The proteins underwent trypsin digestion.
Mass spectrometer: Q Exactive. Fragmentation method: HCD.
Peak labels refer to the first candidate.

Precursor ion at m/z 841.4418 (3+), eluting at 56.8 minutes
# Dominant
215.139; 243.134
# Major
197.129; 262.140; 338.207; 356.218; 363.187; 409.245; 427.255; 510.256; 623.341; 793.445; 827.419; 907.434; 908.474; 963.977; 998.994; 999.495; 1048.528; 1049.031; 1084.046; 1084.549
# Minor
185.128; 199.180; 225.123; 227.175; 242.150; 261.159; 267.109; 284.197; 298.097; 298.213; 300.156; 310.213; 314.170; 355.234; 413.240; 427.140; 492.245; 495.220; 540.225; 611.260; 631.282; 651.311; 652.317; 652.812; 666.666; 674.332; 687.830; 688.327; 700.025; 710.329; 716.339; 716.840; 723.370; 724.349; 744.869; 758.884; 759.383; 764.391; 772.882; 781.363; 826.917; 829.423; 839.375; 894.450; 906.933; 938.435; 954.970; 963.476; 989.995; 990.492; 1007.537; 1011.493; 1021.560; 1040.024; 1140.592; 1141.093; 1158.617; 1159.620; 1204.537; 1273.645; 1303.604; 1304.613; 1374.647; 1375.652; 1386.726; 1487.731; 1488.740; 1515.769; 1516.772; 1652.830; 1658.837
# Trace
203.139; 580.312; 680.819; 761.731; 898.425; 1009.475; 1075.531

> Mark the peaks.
{"262.14": "y2 +DK", "363.19": "y3 +T", "510.26": "y4 +F", "623.34": "y5 +L", "793.45": "y7 +GI", "908.47": "y8 +D", "1021.56": "y9 +L", "1158.62": "y10 +H", "1273.65": "y11 +D", "1386.73": "y12 +I", "1515.77": "y13 +E", "1652.83": "y14 +H", "826.92": "y14++", "906.93": "y15++ +C(cam)", "963.48": "y16++ +L", "998.99": "y17++ +A", "1048.53": "y18++ +V", "1084.05": "y19++ +A", "1140.59": "y20++ +L", "243.13": "b2 +EL", "356.22": "b3 +L", "427.26": "b4 +A", "1007.54": "b9", "492.25": "y4-H2O", "898.43": "y15-NH3++", "954.97": "y16-NH3++", "990.00": "y17-H2O++", "1040.02": "y18-NH3++", "1075.53": "y19-NH3++", "225.12": "b2-H2O", "338.21": "b3-H2O", "409.25": "b4-H2O", "215.14": "a2", "185.13": "LA internal", "199.18": "LL-CO internal", "227.18": "LL internal", "242.15": "AVA internal", "261.16": "LF internal", "267.11": "HE internal", "284.20": "LAV internal", "298.10": "C(cam)H internal", "298.21": "LLA internal", "355.23": "LAVA internal", "427.14": "C(cam)HE internal", "495.22": "HEID internal", "540.23": "LC(cam)HE internal", "827.42": "y14++ M+1", "907.43": "y15++ M+1", "963.98": "y16++ M+1", "990.49": "y17-H2O++ M+1", "999.50": "y17++ M+1", "1049.03": "y18++ M+1", "1084.55": "y19++ M+1", "1141.09": "y20++ M+1", "1159.62": "y10 M+1", "1516.77": "y13 M+1"}

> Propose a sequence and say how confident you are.
1. ELLAVALC(cam)HEIDHLDGILFTDK	confident, 99%

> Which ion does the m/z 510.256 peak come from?
The peak at m/z 510.256 is y4: the last 4 residues (FTDK), charge 1+.

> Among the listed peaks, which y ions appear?
y2, y3, y4, y5, y7, y8, y9, y10, y11, y12, y13, y14, y15, y16, y17, y18, y19 and y20.